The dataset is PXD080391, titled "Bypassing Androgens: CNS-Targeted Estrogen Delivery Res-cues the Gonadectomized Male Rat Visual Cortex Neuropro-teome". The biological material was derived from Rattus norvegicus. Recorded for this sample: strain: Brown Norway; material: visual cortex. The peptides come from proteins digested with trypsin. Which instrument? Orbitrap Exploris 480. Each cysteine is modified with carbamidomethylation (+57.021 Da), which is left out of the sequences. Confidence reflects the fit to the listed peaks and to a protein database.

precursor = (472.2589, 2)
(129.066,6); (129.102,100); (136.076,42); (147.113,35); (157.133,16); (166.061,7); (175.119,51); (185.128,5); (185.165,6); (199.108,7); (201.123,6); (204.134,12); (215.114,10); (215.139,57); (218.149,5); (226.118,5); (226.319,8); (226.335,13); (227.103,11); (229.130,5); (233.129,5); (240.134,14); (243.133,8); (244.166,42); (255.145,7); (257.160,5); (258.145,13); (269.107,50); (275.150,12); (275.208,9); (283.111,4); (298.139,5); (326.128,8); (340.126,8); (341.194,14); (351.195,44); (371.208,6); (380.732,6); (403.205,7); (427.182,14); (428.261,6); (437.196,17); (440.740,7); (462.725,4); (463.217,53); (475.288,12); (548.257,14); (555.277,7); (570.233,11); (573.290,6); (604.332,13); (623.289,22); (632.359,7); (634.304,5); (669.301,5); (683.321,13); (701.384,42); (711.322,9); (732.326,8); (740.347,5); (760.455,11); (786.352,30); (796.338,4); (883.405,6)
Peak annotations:
147.113 y1 +K
275.208 y2 +K
475.288 y4 +AE
604.332 y5 +E
701.384 y6 +P
351.195 y6++
243.133 b2 +EL
129.102 y1-H2O
215.139 a2
298.139 internal-PEA
427.182 internal-PEAE
555.277 internal-PEAEK
Candidate peptides:
1) ELPEAEKK (99%)
PTMs: none
Molecular formula: C41H70N10O15
Theoretical neutral mass: 942.5022 Da
Bonds covered: 5 of 7
Precursor neutral mass: 942.503 Da